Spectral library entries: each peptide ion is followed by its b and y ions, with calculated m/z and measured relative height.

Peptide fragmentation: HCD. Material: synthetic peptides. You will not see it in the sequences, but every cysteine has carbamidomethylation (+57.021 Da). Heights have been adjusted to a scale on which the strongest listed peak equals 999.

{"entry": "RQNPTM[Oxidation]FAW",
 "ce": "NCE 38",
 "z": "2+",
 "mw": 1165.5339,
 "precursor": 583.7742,
 "mz_values": [205.097,276.134,285.167,299.159,372.677,399.210,423.203,446.211,496.263,597.310,744.346,891.414,962.451],
 "intensity_values": [815,245,126,58,92,628,26,36,36,231,999,305,169],
 "ann": ["y1","y2","b2","b5^2","b6^2","b3","y3","b7^2","b4","b5","b6","b7","b8"]}

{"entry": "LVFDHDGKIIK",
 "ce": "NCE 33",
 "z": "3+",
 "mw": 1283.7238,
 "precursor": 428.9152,
 "mz_values": [147.113,187.144,213.160,260.197,279.702,337.216,373.281,405.745,456.732,463.259,501.376,513.274,536.793,558.397,586.327,612.314,673.424,727.341,810.483,912.457,925.510,1025.542,1072.579],
 "intensity_values": [865,4,282,440,46,5,111,999,57,411,20,27,719,193,244,5,260,14,125,58,112,45,18],
 "ann": ["y1","y3^2","b2","y2","y5^2","y6^2","y3","y7^2","b8^2","y8^2","y4","b9^2","y9^2","y5","y10^2","b5","y6","b6","y7","b8","y8","b9","y9"]}

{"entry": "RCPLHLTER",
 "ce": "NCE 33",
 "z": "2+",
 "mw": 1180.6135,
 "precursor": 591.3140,
 "mz_values": [175.119,304.162,317.139,332.671,389.213,433.248,439.737,504.258,513.263,518.293,527.276,655.352,664.335,777.419,1007.509,1025.520],
 "intensity_values": [999,47,190,231,99,39,99,171,292,99,133,54,257,136,430,416],
 "ann": ["y1","y2","b2","b5^2","b6^2","y7^2","b7^2","b8^2","y8^2","y4","b4","y5","b5","b6","b8","y8"]}

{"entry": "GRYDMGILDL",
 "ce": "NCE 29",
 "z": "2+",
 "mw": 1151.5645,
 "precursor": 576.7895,
 "mz_values": [132.102,214.130,247.129,340.645,360.213,377.193,397.187,453.729,473.297,492.220,511.242,623.261,680.282,793.366,906.450,1021.477],
 "intensity_values": [188,11,502,18,84,6,68,22,3,71,14,72,388,999,565,340],
 "ann": ["y1","b2","y2","b6^2","y3","b3","b7^2","b8^2","y4","b4","b9^2","b5","b6","b7","b8","b9"]}

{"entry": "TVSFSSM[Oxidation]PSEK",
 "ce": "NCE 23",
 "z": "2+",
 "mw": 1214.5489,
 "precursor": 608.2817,
 "mz_values": [147.113,201.123,276.155,288.155,363.187,391.173,435.224,460.240,464.708,508.224,522.256,557.758,607.276,694.308,756.323,781.340,928.408,1015.440,1069.451,1114.509],
 "intensity_values": [15,525,4,117,3,7,14,127,17,163,14,25,30,97,17,272,160,999,7,3],
 "ann": ["y1","b2","y2","b3","y3","y7^2","b4","y4","y8^2","y9^2","b5","y10^2","y5","y6","b7","y7","y8","y9","b10","y10"]}

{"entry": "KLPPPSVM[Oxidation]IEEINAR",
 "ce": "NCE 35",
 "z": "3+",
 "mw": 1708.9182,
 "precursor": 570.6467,
 "mz_values": [175.119,242.186,360.199,433.744,473.283,602.326,620.377,637.824,686.350,719.445,731.368,734.877,768.411,844.452,866.480,991.488],
 "intensity_values": [999,240,183,115,267,547,118,114,364,146,809,226,118,517,126,106],
 "ann": ["y1","b2","y3","b8^2","y4","y5","b6","y11^2","y12^2","b7","y6","y13^2","b14^2","y7","b8","y8"]}

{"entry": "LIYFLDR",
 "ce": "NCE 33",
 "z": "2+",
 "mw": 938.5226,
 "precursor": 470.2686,
 "mz_values": [175.119,227.175,290.146,357.184,390.239,403.230,413.727,550.298,713.362,826.446],
 "intensity_values": [160,181,23,21,18,115,6,240,999,85],
 "ann": ["y1","b2","y2","y5^2","b3","y3","y6^2","y4","y5","y6"]}

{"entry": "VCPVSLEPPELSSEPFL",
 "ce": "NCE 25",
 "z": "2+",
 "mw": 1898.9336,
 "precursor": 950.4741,
 "mz_values": [260.106,279.170,357.159,376.223,456.228,505.266,543.260,656.344,679.330,785.386,792.414,1018.509,1108.534,1115.562,1221.618,1244.604,1308.650,1444.721,1524.725],
 "intensity_values": [68,56,89,539,80,13,22,49,21,357,23,31,18,999,54,38,33,32,133],
 "ann": ["b2","y2","b3","y3","b4","y4","b5","b6","y6","b7","y7","y9","b10","y10","b11","y11","b12","y13","b14"]}

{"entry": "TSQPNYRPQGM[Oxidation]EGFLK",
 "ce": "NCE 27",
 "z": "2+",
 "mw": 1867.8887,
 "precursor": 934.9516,
 "mz_values": [147.113,260.197,317.146,407.265,464.287,593.329,731.823,776.882,797.386,805.357,840.912,847.406,861.899,884.428,925.445,1022.498,1072.517,1178.599,1405.616,1462.638,1552.758,1609.706,1722.790],
 "intensity_values": [233,314,59,59,405,68,92,999,105,230,220,307,364,130,105,220,164,63,196,57,233,186,143],
 "ann": ["y1","y2","b3","y3","y4","y5","b13^2","y13^2","y7","b14^2","y14^2","b7","b15^2","y15^2","y8","y9","b9","y10","b12","b13","y13","b14","b15"]}

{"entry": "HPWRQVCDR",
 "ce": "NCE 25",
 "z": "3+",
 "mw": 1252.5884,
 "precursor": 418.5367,
 "mz_values": [175.119,225.592,235.119,275.126,289.153,290.146,353.183,402.717,417.206,421.198,450.177,482.732,510.246,540.246,549.245,558.772,577.299,677.304],
 "intensity_values": [46,1,31,1,5,3,2,2,11,2,16,2,85,19,13,999,1,8],
 "ann": ["y1","y3^2","b2","y4^2","b4^2","y2","b5^2","b6^2","y6^2","b3","y3","b7^2","y7^2","b8^2","y4","y8^2","b4","y5"]}

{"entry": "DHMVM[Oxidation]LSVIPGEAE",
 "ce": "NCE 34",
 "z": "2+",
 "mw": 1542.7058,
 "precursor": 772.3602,
 "mz_values": [148.060,219.098,253.093,384.134,405.162,483.202,502.214,615.298,630.237,743.321,830.354,929.422,1042.506],
 "intensity_values": [250,162,123,235,31,211,999,54,222,221,112,118,138],
 "ann": ["y1","y2","b2","b3","y4","b4","y5","y6","b5","b6","b7","b8","b9"]}

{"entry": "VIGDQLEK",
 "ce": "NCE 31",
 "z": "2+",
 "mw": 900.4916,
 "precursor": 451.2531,
 "mz_values": [147.113,213.160,270.181,276.155,389.239,401.719,517.298,632.325,689.346,802.430],
 "intensity_values": [24,111,2,60,53,29,79,24,999,214],
 "ann": ["y1","b2","b3","y2","y3","y7^2","y4","y5","y6","y7"]}